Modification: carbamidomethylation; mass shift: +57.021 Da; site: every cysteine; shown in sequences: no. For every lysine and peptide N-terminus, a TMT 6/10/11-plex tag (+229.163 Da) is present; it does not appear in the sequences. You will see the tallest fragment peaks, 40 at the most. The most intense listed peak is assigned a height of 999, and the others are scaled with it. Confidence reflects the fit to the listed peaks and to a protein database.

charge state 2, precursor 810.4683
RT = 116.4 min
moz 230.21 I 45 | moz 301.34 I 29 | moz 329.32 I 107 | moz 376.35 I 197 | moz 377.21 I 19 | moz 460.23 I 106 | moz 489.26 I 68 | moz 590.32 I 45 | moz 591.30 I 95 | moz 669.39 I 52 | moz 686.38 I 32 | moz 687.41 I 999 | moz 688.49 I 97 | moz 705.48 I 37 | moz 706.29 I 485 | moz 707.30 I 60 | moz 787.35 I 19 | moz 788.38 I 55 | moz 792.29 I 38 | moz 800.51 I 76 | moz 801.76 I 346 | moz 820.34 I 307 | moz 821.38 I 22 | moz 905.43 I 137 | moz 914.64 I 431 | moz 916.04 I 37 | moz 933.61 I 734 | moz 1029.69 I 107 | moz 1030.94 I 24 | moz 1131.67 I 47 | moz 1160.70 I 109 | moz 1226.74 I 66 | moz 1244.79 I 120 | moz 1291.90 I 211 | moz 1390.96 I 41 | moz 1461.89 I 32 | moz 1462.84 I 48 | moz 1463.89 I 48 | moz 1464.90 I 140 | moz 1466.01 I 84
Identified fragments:
687.41	y(4)
933.61	b(6)
706.29	b(4)
914.64	y(6)
801.76	p-H2O²⁺
820.34	b(5)
1291.90	y(9)
376.35	y(1)
905.43	a(6)
1244.79	b(9)
1160.70	y(8)
1029.69	y(7)
329.32	b(1)
460.23	b(2)
591.30	b(3)
800.51	y(5)
489.26	y(2)
1226.74	b(9)-H2O
707.30	b(4) M+1
669.39	y(4)-H2O
1131.67	b(8)
590.32	y(3)
792.29	a(5)
301.34	a(1)
821.38	b(5) M+1
377.21	y(1) M+1
Call: VMMDNIPTIK, confident
Molecular formula: C66[13C]8H128N14[15N]2O19S2
Precursor mass error: +1.7 ppm
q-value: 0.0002
Protein: Uncharacterized protein (PAPYR_7483, A0ABQ8UD57)
Protein positions: 841-850
Taxon: Paratrimastix pyriformis
Stretches of unproven order: none

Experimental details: The biological source of the sample is Paratrimastix pyriformis. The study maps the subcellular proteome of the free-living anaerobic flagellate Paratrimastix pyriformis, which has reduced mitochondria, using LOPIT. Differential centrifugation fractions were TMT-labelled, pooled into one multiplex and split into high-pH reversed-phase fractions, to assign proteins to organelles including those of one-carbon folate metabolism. Conditions of this sample: material: cells; tmt channels: differential centrifugation subcellular fractions (LOPIT). Proteolysis was carried out with trypsin. The instrument in this experiment was Orbitrap Fusion; ions were fragmented by CID. Low-resolution MS/MS; allow 0.5 m/z on fragment masses.